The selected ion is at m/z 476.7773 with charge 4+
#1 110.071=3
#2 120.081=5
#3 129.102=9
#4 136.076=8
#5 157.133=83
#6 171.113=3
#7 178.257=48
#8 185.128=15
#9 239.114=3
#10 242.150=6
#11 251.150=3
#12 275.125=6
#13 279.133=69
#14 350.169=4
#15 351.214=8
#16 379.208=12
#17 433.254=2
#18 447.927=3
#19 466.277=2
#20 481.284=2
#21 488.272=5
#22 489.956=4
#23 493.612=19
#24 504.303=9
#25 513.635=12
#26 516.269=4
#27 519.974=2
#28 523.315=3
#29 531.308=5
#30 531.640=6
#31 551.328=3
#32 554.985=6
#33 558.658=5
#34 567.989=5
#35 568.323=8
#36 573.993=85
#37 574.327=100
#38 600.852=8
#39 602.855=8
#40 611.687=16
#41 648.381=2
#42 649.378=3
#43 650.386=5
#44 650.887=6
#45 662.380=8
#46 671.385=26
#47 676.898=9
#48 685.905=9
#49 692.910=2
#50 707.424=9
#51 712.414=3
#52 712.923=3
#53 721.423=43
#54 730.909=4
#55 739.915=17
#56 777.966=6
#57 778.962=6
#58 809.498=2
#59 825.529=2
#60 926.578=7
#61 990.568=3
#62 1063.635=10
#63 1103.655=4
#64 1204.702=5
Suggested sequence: ALGAIHHTISVRVKAAPY [99%]
Modified residues: none
Formula: C87H142N26O22
Calculated monoisotopic mass: 1903.0792 Da
Explained intensity: 67%
Taxon: Homo sapiens
Measured neutral mass: 1903.080 Da
Residues the ladder does not order: S10-A15, P17-Y18
Peak assignments: 110.071 -> imm(H), 136.076 -> imm(Y), 157.133 -> a(2), 171.113 -> int LG, 185.128 -> b(2), 239.114 -> int HT, 242.150 -> b(3), 251.150 -> int IH, 275.125 -> int HH, 279.133 -> y(2), 350.169 -> y(3), 379.208 -> int GAIH, 447.927 -> y(12)+++, 493.612 -> y(13)+++, 531.308 -> y(14)+++, 531.640 -> y(14)+++ 13C, 554.985 -> y(15)+++, 573.993 -> y(16)+++, 574.327 -> y(16)+++ 13C, 602.855 -> y(11)++, 611.687 -> y(17)+++, 662.380 -> y(12)-H2O++, 671.385 -> y(12)++, 730.909 -> y(13)-H2O++, 739.915 -> y(13)++, 777.966 -> b(15)++, 990.568 -> y(9), 1103.655 -> y(10), 1204.702 -> y(11)

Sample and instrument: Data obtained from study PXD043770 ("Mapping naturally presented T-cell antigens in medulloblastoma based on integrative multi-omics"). Organism(s): Homo sapiens. The sample: material: brain tumor tissue; clinical group: medulloblastoma; extract: HLA class II immunoprecipitation (Tü39 and L243). Prep note: protease digestion skipped. Instrument used: Orbitrap Fusion Lumos. Fragmentation used: HCD.